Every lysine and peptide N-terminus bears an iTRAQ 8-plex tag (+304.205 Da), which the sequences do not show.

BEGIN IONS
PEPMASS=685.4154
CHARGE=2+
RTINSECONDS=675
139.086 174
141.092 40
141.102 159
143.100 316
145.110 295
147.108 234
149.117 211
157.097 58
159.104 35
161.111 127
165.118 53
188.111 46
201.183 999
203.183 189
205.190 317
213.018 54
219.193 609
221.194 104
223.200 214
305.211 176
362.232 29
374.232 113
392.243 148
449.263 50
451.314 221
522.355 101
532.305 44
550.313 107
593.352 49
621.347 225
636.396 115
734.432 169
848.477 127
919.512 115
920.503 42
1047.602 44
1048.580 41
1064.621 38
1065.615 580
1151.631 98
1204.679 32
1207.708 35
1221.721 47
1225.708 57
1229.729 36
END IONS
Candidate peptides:
1) SGTAINAK, 99%
Mods: only the fixed ones | Monoisotopic mass: 1368.8186 Da | Mass error: -1.7 ppm | Cleavages seen: 7 of 7
Ion assignments:
305.211: whole tag
392.243: b1
449.263: b2
451.314: y1
522.355: y2
532.305: b3-18
550.313: b3
593.352: a4
621.347: b4
636.396: y3
734.432: b5
848.477: b6
919.512: b7

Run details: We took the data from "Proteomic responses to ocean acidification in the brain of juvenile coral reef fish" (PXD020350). The sample comes from Acanthochromis polyacanthus. Conditions of this sample: material: whole brain; time: juvenile, 5 weeks old; extract: protein, tryptic peptides, SCX fractionated; mixed channels: control and elevated CO2 (short-term, long-term, inter-generational) for sensitive and tolerant parental phenotypes. Cleaved with trypsin. Note that the instrument was Q Exactive HF.